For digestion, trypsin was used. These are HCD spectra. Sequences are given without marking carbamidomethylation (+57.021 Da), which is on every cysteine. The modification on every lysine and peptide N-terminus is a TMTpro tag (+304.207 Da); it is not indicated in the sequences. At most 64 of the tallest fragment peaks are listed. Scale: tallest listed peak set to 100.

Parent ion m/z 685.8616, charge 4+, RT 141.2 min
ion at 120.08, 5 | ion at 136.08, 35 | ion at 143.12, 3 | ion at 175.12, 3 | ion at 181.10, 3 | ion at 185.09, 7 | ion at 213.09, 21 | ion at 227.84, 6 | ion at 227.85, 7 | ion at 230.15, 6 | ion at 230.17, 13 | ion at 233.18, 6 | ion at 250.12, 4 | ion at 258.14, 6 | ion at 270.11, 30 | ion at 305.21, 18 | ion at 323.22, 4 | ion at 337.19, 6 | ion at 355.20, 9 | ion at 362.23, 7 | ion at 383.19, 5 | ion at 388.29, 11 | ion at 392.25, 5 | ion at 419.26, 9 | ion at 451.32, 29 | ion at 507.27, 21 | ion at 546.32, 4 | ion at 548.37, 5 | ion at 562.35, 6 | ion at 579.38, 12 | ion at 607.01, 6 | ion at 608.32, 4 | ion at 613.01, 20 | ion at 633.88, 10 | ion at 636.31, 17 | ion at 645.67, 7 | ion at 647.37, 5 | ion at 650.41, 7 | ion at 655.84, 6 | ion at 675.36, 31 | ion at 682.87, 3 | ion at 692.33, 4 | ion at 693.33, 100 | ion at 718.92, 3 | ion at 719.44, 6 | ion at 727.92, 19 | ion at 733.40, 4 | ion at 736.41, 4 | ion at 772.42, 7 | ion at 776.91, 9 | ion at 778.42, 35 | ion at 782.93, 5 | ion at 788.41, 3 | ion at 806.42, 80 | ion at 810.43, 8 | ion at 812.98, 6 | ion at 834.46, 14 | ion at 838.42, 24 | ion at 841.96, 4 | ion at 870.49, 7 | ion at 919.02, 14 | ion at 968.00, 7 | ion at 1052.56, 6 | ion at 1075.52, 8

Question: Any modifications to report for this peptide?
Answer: Yes, list phosphorylation on S14.

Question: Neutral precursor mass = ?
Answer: It comes to 2739.417 Da, via (m/z − 1.00728) × 4.

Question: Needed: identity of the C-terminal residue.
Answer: Lysine, K.

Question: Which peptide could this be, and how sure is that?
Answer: SDEGLPDGLSTKDS[+79.9663]AQK (0.99)

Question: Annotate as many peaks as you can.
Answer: 185.09 [PD-CO internal], 213.09 [PD internal], 258.14 [GLS internal], 270.11 [PDG internal], 305.21 [whole tag], 383.19 [GLPD internal], 392.25 [b1], 451.32 [y1], 507.27 [b2], 562.35 [y2-NH3], 579.38 [y2], 608.32 [a3], 633.88 [y6-H3PO4²⁺], 636.31 [b3], 645.67 [y12³⁺], 650.41 [y3], 682.87 [y6²⁺], 693.33 [b4], 719.44 [y4-H3PO4], 727.92 [y8-H3PO4²⁺], 733.40 [y7²⁺], 736.41 [STKD internal], 776.91 [y8²⁺], 778.42 [a5], 788.41 [b5-H2O], 806.42 [b5], 812.98 [y10-H3PO4²⁺], 834.46 [y5-H3PO4], 870.49 [y11-H3PO4²⁺], 919.02 [y12-H3PO4²⁺], 968.00 [y12²⁺], 1075.52 [b8]

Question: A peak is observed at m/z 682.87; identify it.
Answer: The peak at m/z 682.87 is assigned to y6²⁺, which represents the last 6 residues (KDSAQK), charge 2+.

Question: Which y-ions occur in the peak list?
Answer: y1, y2, y3, y6, y7, y8 and y12.